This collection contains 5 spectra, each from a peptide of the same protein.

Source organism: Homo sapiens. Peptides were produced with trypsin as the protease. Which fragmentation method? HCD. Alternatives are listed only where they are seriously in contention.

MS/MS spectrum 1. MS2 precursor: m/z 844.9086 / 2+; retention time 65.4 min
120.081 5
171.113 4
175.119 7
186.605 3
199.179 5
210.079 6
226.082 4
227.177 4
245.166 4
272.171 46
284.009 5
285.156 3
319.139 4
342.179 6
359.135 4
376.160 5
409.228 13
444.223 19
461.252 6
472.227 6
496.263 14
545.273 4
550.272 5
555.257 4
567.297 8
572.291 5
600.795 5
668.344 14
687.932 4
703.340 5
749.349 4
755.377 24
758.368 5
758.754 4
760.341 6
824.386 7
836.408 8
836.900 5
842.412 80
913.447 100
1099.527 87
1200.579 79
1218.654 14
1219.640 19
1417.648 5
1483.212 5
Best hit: GLNGFTWASSTASHPR - secure
Fragment assignments: 120.081 -> Imm-F; 171.113 -> b2; 175.119 -> y1; 272.171 -> y2; 285.156 -> b3; 319.139 -> int NGF; 342.179 -> b4; 409.228 -> y3; 496.263 -> y4; 550.272 -> y10²⁺; 567.297 -> y5; 572.291 -> b6-H2O; 600.795 -> y11²⁺; 668.344 -> y6; 749.349 -> b15-NH3²⁺; 755.377 -> y7; 758.368 -> b7-H2O; 836.408 -> precursor-NH3²⁺; 842.412 -> y8; 913.447 -> y9; 1099.527 -> y10; 1200.579 -> y11; 1417.648 -> b14

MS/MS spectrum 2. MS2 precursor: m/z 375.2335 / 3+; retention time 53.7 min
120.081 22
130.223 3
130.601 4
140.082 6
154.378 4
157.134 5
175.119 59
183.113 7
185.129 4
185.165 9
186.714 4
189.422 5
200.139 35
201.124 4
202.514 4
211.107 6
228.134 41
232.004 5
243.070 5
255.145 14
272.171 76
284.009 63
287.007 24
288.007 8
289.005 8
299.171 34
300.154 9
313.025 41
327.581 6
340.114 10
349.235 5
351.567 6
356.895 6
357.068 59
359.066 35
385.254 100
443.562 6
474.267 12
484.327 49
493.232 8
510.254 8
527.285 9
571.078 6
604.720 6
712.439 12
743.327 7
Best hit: NLALDLVLPR - secure
Fragment assignments: 157.134 -> int LA-CO; 175.119 -> y1; 185.129 -> int LA; 200.139 -> a2; 211.107 -> b2-NH3; 228.134 -> b2; 255.145 -> y2-NH3; 272.171 -> y2; 299.171 -> b3; 300.154 -> int ALD; 385.254 -> y3; 484.327 -> y4; 510.254 -> b5-NH3; 527.285 -> b5; 712.439 -> y6

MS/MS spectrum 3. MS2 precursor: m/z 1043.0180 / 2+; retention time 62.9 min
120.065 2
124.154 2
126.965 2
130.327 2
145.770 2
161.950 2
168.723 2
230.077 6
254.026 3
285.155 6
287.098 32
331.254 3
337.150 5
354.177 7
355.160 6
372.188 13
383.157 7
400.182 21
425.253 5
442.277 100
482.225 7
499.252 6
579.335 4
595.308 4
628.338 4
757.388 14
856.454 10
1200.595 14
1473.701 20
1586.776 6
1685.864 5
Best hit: DNGIVLGTN(+0.98)GTWVEADPGLR - secure
Fragment assignments: 230.077 -> b2; 285.155 -> int NGI; 287.098 -> b3; 372.188 -> a4; 383.157 -> b4-NH3; 400.182 -> b4; 425.253 -> y4-NH3; 442.277 -> y4; 482.225 -> b5-NH3; 499.252 -> b5; 595.308 -> b6-NH3; 628.338 -> y6; 757.388 -> y7; 856.454 -> y8; 1200.595 -> y11; 1473.701 -> y14; 1586.776 -> y15; 1685.864 -> y16

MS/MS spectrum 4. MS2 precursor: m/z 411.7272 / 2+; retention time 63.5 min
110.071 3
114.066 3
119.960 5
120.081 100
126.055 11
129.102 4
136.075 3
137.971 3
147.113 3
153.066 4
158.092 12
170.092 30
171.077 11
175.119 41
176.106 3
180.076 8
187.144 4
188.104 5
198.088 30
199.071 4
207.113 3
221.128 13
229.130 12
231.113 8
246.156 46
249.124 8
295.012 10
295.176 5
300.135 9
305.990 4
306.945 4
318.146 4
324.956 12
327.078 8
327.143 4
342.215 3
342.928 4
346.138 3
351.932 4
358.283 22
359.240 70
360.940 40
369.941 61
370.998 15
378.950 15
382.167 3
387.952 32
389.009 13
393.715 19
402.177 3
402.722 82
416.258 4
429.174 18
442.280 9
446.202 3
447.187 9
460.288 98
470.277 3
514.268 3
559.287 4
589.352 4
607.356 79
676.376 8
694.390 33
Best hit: QSFTLAR - secure
Fragment assignments: 120.081 -> Imm-F; 158.092 -> y1-NH3; 175.119 -> y1; 188.104 -> a2; 198.088 -> b2-H2O; 199.071 -> b2-NH3; 221.128 -> int FT-CO; 229.130 -> y2-NH3; 231.113 -> int FT-H2O; 246.156 -> y2; 249.124 -> int FT; 295.176 -> y5-H2O²⁺; 342.215 -> y3-NH3; 346.138 -> b3-NH3; 359.240 -> y3; 402.722 -> precursor-H2O²⁺; 442.280 -> y4-H2O; 446.202 -> b4-H2O; 447.187 -> b4-NH3; 460.288 -> y4; 559.287 -> b5-H2O; 589.352 -> y5-H2O; 607.356 -> y5; 676.376 -> y6-H2O; 694.390 -> y6

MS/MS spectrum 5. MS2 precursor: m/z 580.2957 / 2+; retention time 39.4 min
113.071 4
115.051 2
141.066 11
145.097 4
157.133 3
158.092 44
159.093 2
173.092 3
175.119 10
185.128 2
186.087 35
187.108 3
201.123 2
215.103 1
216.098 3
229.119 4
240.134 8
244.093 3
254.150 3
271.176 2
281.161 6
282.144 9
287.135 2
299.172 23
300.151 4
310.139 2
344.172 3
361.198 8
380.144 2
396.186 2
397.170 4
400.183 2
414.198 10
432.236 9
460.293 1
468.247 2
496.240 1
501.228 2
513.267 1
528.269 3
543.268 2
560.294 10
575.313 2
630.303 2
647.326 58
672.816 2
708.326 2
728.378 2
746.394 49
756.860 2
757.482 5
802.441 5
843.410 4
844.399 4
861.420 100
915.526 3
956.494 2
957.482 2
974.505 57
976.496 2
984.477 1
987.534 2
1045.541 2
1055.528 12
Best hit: NALN(+0.98)VSQAWR - secure
Fragment assignments: 157.133 -> int AL-CO; 158.092 -> a2; 159.093 -> Imm-W; 175.119 -> y1; 185.128 -> int AL; 186.087 -> b2; 187.108 -> int VS; 201.123 -> int LN(+0.98)-CO; 215.103 -> int N(+0.98)V; 216.098 -> int SQ; 229.119 -> int LN(+0.98); 271.176 -> a3; 281.161 -> b3-H2O; 282.144 -> b3-NH3; 287.135 -> int SQA; 299.172 -> b3; 344.172 -> y2-NH3; 361.198 -> y2; 396.186 -> b4-H2O; 397.170 -> b4-NH3; 414.198 -> b4; 432.236 -> y3; 496.240 -> b5-NH3; 513.267 -> b5; 543.268 -> y4-NH3; 560.294 -> y4; 630.303 -> y5-NH3; 647.326 -> y5; 728.378 -> y6-H2O; 746.394 -> y6; 843.410 -> y7-H2O; 844.399 -> y7-NH3; 861.420 -> y7; 956.494 -> y8-H2O; 957.482 -> y8-NH3; 974.505 -> y8; 1045.541 -> y9

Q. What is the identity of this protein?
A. Carbohydrate sulfotransferase 6 (CHST6, Q9GZX3).

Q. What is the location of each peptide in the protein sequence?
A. QSFTLAR (156-162), DNGIVLGTNGTWVEADPGLR (221-240), NALNVSQAWR (325-334), NLALDLVLPR (369-378), GLNGFTWASSTASHPR (379-394).

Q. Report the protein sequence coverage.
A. 16% (63 of 395 residues).